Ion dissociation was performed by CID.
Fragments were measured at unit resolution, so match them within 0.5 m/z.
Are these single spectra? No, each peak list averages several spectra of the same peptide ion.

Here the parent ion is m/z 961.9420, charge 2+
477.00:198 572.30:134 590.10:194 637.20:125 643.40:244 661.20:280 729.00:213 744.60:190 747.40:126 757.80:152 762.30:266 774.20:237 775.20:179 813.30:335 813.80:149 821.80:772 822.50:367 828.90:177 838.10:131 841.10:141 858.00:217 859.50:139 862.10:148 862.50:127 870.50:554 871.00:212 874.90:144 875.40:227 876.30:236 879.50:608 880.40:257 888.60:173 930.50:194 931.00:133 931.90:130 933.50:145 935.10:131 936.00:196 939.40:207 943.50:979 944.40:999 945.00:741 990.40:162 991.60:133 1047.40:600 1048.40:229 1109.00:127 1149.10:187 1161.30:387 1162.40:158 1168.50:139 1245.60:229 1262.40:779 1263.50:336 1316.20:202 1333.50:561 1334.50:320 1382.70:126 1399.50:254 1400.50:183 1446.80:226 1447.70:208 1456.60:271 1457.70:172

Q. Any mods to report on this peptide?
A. No modifications to list.

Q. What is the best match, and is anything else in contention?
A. TFEVLATNGDTHLGGEDF
Posterior probability: 99%

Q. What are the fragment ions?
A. 477.00 = b4, 572.30 = y11-18^2+ or b5-18, 590.10 = b5, 637.20 = y6, 661.20 = b6, 762.30 = b7, 774.20 = y7, 821.80 = b16^2+, 875.40 = y8, 876.30 = b8, 879.50 = b17^2+, 933.50 = b9, 990.40 = y9, 1047.40 = y10, 1161.30 = y11, 1162.40 = y11 M+1, 1262.40 = y12, 1263.50 = y12 M+1, 1333.50 = y13, 1334.50 = y13 M+1, 1399.50 = b13, 1400.50 = b13 M+1, 1456.60 = b14, 1457.70 = b14 M+1

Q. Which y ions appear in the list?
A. y6, y7, y8, y9, y10, y11, y12 and y13.

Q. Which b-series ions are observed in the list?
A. b4, b5, b6, b7, b8, b9, b13, b14, b16 and b17.

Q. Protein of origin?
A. Chaperone protein DnaK (dnaK, P0A6Y8), residues 215 to 232.

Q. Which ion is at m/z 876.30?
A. The ion at m/z 876.30 is b8, corresponding to the first 8 residues (TFEVLATN), charge 1+.